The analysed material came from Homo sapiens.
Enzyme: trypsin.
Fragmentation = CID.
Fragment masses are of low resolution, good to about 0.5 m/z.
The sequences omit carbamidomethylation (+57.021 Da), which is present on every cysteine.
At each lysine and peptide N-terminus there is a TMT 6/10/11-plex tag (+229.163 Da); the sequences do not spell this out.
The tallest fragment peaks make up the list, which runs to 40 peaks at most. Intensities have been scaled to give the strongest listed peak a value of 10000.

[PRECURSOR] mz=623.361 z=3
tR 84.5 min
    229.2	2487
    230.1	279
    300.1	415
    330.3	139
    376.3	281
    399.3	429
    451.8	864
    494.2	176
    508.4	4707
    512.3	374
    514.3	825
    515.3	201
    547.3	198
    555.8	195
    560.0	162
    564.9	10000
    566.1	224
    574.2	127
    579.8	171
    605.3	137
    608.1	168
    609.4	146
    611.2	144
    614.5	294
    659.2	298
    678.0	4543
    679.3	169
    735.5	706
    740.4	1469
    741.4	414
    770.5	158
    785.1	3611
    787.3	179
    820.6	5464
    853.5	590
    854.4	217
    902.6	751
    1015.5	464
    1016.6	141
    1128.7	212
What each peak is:
y2: 229.2
y3: 300.1
y4: 399.3
b6^2+: 451.8
b7^2+: 508.4
y5: 514.3
y5 13C: 515.3
b8^2+: 564.9
b4: 659.2
b10^2+: 678.0
b11^2+: 735.5
y7: 740.4
y7 13C: 741.4
b12^2+: 785.1
b13^2+: 820.6
y8: 853.5
y8 13C: 854.4
b6: 902.6
b7: 1015.5
b7 13C: 1016.6
b8: 1128.7
Likeliest peptide: SENVQDLLLLDVAPL, 0.90
PTMs: only the fixed ones
Elemental formula: C81[13C]4H143N18[15N]O27
Cleavages seen: 8 of 14
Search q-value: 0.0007
Source protein: Heat shock 70 kDa protein 1A (HSPA1A, P0DMV8)
Species: Homo sapiens
Specificity: one end was not made by the enzyme
Order not fixed by the main ion series: S1-V4, Q5-D6, P14-L15